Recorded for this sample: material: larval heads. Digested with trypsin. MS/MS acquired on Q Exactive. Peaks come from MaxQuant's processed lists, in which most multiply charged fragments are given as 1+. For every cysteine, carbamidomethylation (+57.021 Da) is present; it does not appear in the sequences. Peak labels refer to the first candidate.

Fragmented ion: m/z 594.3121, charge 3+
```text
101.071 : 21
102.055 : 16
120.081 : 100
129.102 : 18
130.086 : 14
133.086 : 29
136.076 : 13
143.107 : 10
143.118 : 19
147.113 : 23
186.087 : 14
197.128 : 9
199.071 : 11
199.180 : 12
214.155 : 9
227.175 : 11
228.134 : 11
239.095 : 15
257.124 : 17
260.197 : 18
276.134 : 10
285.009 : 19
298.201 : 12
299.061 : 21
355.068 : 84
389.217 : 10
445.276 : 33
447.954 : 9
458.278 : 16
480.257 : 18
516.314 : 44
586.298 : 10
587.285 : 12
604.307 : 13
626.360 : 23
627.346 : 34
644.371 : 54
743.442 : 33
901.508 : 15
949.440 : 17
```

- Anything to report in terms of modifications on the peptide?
  Negative.

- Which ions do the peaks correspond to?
  imm(F): 120.081
y6: 644.371
y5: 516.314
y6-NH3: 627.346
y7: 743.442
y4: 445.276
y1: 147.113
a1: 101.071
y2: 260.197
y1-H2O: 129.102
b8-H2O: 949.440
internal QAG: 257.124
imm(E): 102.055
y9: 901.508
y1-NH3: 130.086
internal GQ: 186.087
b5: 604.307
b5-NH3: 587.285
internal VQ: 228.134
b5-H2O: 586.298
b3: 389.217
internal FQ: 276.134
a2: 214.155

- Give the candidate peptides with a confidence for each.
  QLFQSFESAVQAGQIK
Chance of being right: 99%

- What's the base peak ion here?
  Peak m/z 120.081 -> imm(F): the immonium ion of phenylalanine.

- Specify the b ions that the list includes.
  b3 and b5.

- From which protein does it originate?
  Plectin isoform X1 (plecb, A0A8M9PDC8), residues 1739 to 1754.